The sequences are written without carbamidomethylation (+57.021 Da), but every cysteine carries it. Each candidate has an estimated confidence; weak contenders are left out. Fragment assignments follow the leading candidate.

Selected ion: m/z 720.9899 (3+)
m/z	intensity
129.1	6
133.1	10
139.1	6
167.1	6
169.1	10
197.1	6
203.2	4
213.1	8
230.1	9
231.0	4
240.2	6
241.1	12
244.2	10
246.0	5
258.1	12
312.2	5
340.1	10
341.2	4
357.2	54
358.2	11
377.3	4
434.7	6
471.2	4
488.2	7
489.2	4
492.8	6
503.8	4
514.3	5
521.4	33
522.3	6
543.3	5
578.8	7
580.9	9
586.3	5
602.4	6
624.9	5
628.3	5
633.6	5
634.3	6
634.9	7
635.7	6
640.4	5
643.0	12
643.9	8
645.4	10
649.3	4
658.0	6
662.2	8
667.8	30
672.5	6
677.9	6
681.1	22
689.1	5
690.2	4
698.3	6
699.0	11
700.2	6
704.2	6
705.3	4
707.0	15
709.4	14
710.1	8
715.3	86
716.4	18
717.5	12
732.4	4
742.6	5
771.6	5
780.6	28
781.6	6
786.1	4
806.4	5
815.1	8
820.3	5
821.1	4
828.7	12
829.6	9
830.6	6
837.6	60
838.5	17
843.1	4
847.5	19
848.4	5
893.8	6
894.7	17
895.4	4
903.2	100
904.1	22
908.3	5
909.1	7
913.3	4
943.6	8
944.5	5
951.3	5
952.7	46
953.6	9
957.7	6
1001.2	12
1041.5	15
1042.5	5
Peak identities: {"244.2": "y2+", "358.2": "y3+", "514.3": "y4+", "645.4": "y5+", "716.4": "y6+", "847.5": "y7+", "1041.5": "y9+", "521.4": "y9++", "578.8": "y10++", "643.0": "y11++", "707.0": "y12++", "780.6": "y13++", "837.6": "y14++", "903.2": "y15++", "952.7": "y16++", "1001.2": "y17++", "667.8": "y17+++", "258.1": "b2+", "357.2": "b3+", "488.2": "b4+", "129.1": "y1-H2O+", "628.3": "y5-NH3+", "943.6": "y16-H2O++", "240.2": "b2-H2O+", "133.1": "a1+", "230.1": "a2+", "340.1": "y3-H2O+ or b3-NH3+", "715.3": "prec-H2O+++", "848.4": "y7+ iso1", "1042.5": "y9+ iso1"}
Possible identities:
1. CPVMNFQQDGHMAMRNPK (firm, 99%)
Elemental formula: C89H141N29O26S4
Calculated mass: 2159.9485 Da
Precursor mass error: -0.3 ppm
Share of listed intensity explained: 58%
Bond coverage: 15 of 17
Measured neutral mass: 2159.948 Da

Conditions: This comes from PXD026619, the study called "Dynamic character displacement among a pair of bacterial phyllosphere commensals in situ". Species listed for the study: Rhizobium sp. Leaf68 and Sphingomonas sp. Leaf257. Digested with trypsin. Acquisition: HCD on Orbitrap Fusion. Fragment masses are of low resolution, good to about 0.5 m/z.